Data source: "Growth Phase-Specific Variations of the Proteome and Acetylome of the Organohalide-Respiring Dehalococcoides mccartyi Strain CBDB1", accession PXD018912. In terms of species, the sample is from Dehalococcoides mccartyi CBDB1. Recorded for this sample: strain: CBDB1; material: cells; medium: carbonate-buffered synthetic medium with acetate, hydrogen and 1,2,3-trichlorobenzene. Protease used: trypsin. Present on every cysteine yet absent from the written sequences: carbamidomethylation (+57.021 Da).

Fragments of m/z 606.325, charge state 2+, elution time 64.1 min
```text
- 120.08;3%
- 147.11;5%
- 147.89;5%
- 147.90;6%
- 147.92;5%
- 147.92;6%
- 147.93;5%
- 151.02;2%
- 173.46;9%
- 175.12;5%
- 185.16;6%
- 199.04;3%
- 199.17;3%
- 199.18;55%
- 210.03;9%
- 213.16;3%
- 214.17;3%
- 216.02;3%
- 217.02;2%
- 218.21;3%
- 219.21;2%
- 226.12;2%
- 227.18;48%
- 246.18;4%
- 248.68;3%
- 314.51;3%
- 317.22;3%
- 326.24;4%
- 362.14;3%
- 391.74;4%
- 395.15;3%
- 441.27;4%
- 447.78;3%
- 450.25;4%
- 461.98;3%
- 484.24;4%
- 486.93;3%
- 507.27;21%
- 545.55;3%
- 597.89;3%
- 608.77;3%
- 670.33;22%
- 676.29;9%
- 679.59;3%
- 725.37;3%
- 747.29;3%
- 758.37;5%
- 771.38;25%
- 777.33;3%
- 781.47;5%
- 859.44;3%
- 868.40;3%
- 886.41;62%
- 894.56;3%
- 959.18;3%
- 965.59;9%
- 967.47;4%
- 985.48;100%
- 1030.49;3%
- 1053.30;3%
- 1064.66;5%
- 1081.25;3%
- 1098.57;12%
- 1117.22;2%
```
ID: ILVDTYGGFAR, probability 99%
Modified residues: none | Backbone bonds with an ion: 8 of 10
Annotation: y1 +R 175.12; y4 +GFA 450.25; y5 +G 507.27; y6 +Y 670.33; y7 +T 771.38; y8 +D 886.41; y9 +V 985.48; y10 +L 1098.57; b2 +IL 227.18; b3 +V 326.24; b4 +D 441.27; y8-H2O 868.40; y9-H2O 967.47; y9-H2O²⁺ 484.24; a2 199.18; int LV-CO 185.16; int LV 213.16; imm F 120.08